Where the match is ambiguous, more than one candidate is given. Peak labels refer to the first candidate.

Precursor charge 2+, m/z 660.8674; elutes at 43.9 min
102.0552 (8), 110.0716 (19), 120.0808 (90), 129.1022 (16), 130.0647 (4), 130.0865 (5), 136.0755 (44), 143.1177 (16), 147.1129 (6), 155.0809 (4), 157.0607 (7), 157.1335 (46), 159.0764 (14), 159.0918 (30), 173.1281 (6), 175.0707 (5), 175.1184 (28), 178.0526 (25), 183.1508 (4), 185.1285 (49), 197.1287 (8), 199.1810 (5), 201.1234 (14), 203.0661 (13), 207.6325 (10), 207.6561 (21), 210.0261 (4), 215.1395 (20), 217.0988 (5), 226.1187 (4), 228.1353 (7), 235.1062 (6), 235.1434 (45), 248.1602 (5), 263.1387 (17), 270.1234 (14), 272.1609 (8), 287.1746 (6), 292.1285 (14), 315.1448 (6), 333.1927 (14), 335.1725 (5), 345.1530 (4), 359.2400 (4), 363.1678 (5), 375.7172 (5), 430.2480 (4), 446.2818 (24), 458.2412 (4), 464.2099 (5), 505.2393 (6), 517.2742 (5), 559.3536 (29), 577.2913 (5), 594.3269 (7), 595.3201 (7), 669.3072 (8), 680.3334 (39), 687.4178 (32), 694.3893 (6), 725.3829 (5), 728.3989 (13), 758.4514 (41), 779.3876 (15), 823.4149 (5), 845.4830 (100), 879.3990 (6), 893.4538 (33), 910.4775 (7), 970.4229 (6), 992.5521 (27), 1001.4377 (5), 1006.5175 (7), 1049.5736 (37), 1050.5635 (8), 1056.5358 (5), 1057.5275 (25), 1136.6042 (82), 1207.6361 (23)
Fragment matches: imm(F) = 120.0808, a2+ = 157.1335, internal AS = 159.0764, internal LS-CO = 173.1281, y1+ = 175.1184, b2+ = 185.1285, internal LS = 201.1234, internal FS-H2O = 217.0988, internal FS = 235.1062, b3+ = 272.1609, internal SGF = 292.1285, y3+ = 359.2400, internal ASGF = 363.1678, b5-H2O+ = 458.2412, y5+ = 559.3536, y12-H2O++ = 595.3201, y6+ = 687.4178, y7+ = 758.4514, y8+ = 845.4830, y9+ = 992.5521, y10+ = 1049.5736, y11+ = 1136.6042, y12+ = 1207.6361
Plausible peptides:
#1 IASGFSAQLSALR (confidence 99%)
Mods: none
Formula: C58H97N17O18
Error: +0.4 ppm
Matched intensity: 50%
Backbone bonds with an ion: 10 of 12
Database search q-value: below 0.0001
From protein: NAD-dependent aldehyde dehydrogenase (RAM_30625, A0A9R0P1M2)
Residues: 302-314

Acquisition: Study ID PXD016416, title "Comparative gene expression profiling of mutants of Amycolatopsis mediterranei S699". The sample comes from Amycolatopsis mediterranei S699. Recorded for this sample: material: cells. Protease for the digest: trypsin. Instrument for these spectra: Q Exactive.